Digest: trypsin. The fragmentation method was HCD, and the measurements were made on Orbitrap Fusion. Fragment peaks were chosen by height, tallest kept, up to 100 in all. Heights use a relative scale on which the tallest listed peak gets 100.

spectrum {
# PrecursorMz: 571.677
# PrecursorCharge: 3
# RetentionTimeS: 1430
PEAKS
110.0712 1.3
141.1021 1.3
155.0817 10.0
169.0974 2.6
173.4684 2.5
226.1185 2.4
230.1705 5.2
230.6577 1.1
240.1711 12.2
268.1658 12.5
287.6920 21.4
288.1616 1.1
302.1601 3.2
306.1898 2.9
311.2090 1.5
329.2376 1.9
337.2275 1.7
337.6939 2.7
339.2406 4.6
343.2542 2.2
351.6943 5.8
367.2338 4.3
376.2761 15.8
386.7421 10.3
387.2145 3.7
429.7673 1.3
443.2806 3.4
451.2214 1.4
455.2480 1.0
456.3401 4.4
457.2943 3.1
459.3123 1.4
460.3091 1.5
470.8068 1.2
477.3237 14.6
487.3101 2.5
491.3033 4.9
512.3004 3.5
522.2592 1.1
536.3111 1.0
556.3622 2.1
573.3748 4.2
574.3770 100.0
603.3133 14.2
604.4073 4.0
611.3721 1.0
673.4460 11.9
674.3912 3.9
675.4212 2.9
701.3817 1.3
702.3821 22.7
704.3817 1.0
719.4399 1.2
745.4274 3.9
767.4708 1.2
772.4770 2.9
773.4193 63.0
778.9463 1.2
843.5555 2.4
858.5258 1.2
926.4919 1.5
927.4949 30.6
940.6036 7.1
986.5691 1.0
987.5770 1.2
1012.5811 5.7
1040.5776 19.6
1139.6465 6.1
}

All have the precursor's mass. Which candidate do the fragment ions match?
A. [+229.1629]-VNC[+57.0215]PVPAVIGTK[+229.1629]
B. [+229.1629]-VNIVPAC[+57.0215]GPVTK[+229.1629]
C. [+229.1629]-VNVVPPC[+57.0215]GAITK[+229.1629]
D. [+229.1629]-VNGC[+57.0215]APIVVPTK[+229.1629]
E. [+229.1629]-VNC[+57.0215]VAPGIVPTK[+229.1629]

E; [+229.1629]-VNC[+57.0215]VAPGIVPTK[+229.1629]. b and y ions that find a matching peak: 5 for A, 8 for B, 4 for C, 10 for D and 17 for E.

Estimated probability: 0.99
Annotation: 376.28 is y1 | 477.32 is y2 | 574.38 is y3 | 287.69 is y3^2+ | 673.45 is y4 | 337.23 is y4^2+ | 843.56 is y6 | 940.60 is y7 | 470.81 is y7^2+ | 329.24 is b1 | 443.28 is b2 | 603.31 is b3 | 702.38 is b4 | 773.42 is b5 | 927.49 is b7 | 1040.58 is b8 | 1139.65 is b9 | 459.31 is y2-H2O | 556.36 is y3-H2O | 674.39 is a4 | 745.43 is a5 | 1012.58 is a8 | 141.10 is internal-AP-CO | 155.08 is internal-PG | 169.10 is internal-AP | 226.12 is internal-APG | 268.17 is internal-VAP | 367.23 is internal-PGIV | 230.17 is whole tag